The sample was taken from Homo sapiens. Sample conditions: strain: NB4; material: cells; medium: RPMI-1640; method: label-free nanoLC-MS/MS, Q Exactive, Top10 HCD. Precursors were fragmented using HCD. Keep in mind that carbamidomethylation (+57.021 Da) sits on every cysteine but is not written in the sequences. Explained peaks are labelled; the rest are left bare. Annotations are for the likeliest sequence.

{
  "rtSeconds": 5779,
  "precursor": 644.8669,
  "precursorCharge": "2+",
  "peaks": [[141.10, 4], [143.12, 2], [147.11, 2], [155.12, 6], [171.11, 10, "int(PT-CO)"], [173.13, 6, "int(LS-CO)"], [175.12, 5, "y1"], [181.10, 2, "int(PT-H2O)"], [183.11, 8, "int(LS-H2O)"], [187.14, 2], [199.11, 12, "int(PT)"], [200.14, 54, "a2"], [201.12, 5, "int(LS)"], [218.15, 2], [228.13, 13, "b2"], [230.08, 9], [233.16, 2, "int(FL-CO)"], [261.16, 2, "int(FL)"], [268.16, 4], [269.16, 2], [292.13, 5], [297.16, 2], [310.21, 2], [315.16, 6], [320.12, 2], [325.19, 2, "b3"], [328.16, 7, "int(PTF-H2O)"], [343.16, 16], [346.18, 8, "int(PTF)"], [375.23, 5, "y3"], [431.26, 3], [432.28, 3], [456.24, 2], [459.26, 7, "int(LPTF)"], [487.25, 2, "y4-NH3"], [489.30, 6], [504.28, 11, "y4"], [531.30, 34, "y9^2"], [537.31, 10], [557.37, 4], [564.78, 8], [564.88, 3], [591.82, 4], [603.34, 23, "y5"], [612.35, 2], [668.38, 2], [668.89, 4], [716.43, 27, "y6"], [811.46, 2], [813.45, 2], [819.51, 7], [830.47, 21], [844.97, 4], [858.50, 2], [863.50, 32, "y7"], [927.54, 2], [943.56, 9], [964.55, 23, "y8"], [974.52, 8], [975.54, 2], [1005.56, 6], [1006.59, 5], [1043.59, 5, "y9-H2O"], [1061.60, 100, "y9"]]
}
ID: NLPTFLVELSR
Estimated confidence: 99%
Mass error: +0.4 ppm; Cleavages seen: 8 of 10; Protein: Importin subunit beta-1 (KPNB1, Q14974); Position in protein: 32-42; Organism: Homo sapiens; Measured neutral mass: 1287.719 Da; Order taken from the database: N1-L2, L9-S10